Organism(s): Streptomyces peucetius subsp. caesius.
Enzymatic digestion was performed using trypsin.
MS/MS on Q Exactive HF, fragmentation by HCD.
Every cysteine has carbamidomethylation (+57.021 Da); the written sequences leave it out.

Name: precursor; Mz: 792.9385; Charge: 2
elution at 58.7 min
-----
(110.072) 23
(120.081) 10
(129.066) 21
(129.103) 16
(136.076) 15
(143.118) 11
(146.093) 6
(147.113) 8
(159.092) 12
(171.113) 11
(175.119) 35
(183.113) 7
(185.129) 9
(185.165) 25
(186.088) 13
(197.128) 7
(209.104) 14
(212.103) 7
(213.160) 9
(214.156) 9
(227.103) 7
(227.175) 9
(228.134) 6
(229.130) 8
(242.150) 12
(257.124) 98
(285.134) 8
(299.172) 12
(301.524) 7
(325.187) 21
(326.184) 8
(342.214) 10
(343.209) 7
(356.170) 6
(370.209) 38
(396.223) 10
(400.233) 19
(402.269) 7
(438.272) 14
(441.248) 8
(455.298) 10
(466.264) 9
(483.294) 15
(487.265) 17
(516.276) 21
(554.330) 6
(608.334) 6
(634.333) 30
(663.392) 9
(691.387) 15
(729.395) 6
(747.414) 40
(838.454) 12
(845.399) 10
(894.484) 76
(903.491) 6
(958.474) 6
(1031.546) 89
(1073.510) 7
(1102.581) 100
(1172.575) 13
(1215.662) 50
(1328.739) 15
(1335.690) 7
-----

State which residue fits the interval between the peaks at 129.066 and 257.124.
A gap of 128.058 fits glutamine (Q), residue mass 128.059.

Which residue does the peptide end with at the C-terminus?
Arginine (R).

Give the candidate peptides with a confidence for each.
AGQLLAHFLFSGPAR
Probability correct: 99%
Alternatives: n/a

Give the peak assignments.
175.119 -> y1, 343.209 -> y3, 400.233 -> y4, 487.265 -> y5, 634.333 -> y6, 747.414 -> y7, 894.484 -> y8, 1031.546 -> y9, 516.276 -> y9 2+, 1102.581 -> y10, 1215.662 -> y11, 608.334 -> y11 2+, 1328.739 -> y12, 129.066 -> b2, 257.124 -> b3, 370.209 -> b4, 483.294 -> b5, 554.330 -> b6, 691.387 -> b7, 838.454 -> b8, 326.184 -> y3-NH3, 466.264 -> b5-NH3, 229.130 -> a3, 342.214 -> a4, 455.298 -> a5, 663.392 -> a7, 185.129 -> int(LA), 186.088 -> int(GQ), 209.104 -> int(AH), 214.156 -> int(QL-CO), 227.175 -> int(LL), 242.150 -> int(QL), 285.134 -> int(HF), 299.172 -> int(GQL), 356.170 -> int(AHF), 110.072 -> immonium H, 120.081 -> immonium F